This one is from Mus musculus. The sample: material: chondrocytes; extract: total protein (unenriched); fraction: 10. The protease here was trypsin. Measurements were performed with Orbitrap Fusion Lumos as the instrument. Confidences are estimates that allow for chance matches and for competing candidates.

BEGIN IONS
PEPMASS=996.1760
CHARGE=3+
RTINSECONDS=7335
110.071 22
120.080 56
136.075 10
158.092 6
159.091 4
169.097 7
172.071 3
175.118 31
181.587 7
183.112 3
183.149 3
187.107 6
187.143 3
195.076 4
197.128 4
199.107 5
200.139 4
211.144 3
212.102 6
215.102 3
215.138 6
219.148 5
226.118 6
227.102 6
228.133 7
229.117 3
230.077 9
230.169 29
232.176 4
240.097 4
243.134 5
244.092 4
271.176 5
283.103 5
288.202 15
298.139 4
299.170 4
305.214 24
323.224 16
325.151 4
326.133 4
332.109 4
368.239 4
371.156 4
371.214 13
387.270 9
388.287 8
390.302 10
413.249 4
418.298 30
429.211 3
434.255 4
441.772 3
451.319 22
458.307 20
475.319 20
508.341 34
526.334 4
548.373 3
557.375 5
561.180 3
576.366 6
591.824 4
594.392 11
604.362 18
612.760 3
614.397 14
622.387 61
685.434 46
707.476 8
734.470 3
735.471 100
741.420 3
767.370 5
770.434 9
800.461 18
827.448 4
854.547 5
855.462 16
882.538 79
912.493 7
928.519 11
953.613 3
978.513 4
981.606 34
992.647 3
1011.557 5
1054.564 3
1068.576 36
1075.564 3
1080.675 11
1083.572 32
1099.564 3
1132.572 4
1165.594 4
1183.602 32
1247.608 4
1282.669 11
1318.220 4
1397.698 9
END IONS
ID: [TMTpro]-IGFIFVVNDSEDVDGM[Oxidation]QDAGVAVLR
Estimated confidence: almost certain
Alternatives: none
Calculated monoisotopic mass: 2985.5078 Da | Precursor mass error: -0.6 ppm | Intensity explained: 64% | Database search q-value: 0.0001 | Source protein: UDP-glucose:glycoprotein glucosyltransferase 1 (Uggt1, Q6P5E4) | Neutral mass: 2985.506 Da
Identified fragments: [(120.08, "imm F"), (158.09, "y(1)-NH3"), (175.12, "y(1)"), (187.11, "internal DV-CO"), (215.10, "internal DV"), (228.13, "internal AGV"), (230.08, "internal ND"), (244.09, "internal QD"), (271.18, "y(2)-NH3"), (288.20, "y(2)"), (299.17, "internal AGVA"), (305.21, "whole tag"), (332.11, "internal DSE"), (387.27, "y(3)"), (390.30, "a(1)"), (418.30, "b(1)"), (458.31, "y(4)"), (475.32, "b(2)"), (557.38, "y(5)"), (594.39, "a(3)"), (614.40, "y(6)"), (622.39, "b(3)"), (685.43, "y(7)"), (707.48, "a(4)"), (735.47, "b(4)"), (800.46, "y(8)"), (854.55, "a(5)"), (882.54, "b(5)"), (928.52, "y(9)"), (953.61, "a(6)"), (981.61, "b(6)"), (1011.56, "y(10)-CH4SO"), (1068.58, "y(11)-CH4SO"), (1080.68, "b(7)"), (1132.57, "y(11)"), (1183.60, "y(12)-CH4SO"), (1247.61, "y(12)"), (1282.67, "y(13)-CH4SO"), (1397.70, "y(14)-CH4SO")]